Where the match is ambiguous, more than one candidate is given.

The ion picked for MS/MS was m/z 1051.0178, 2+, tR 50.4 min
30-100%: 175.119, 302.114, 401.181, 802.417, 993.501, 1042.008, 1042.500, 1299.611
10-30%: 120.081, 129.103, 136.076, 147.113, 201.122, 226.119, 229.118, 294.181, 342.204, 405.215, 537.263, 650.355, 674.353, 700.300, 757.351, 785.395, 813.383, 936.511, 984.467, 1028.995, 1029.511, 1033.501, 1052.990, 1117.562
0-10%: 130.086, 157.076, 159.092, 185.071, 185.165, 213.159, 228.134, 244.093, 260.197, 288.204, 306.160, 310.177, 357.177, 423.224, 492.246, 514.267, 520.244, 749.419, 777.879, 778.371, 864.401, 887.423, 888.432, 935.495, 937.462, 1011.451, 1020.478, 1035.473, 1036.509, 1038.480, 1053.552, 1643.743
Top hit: DLLVTGAYEISDQSGGAGGLR plus a sodium ion in place of a proton (+21.982 Da), site not determined, 0.40
Peak assignments: 802.417: y9; 993.501: y20^2+; 1042.500: precursor-NH3^2+; 1299.611: b12; 1042.008: precursor-H2O^2+; 175.119: y1; 342.204: b3; 229.118: b2; 201.122: a2; 984.467: b9; 1117.562: y12; 674.353: y8; 136.076: Y immonium; 785.395: y9-NH3; 228.134: int. GGL; 244.093: int. DQ; 1643.743: y17-NH3; 213.159: int. LV; 288.204: y2; 185.165: int. LV-CO

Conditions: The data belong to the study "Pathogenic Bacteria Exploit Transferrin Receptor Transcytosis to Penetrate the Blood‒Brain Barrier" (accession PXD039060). Sample source (organism): Homo sapiens. Sample details: strain: HBMEC (human brain microvascular endothelial cells). The protein sample was treated with trypsin for digestion. Instrument: Q Exactive HF (fragmentation by HCD).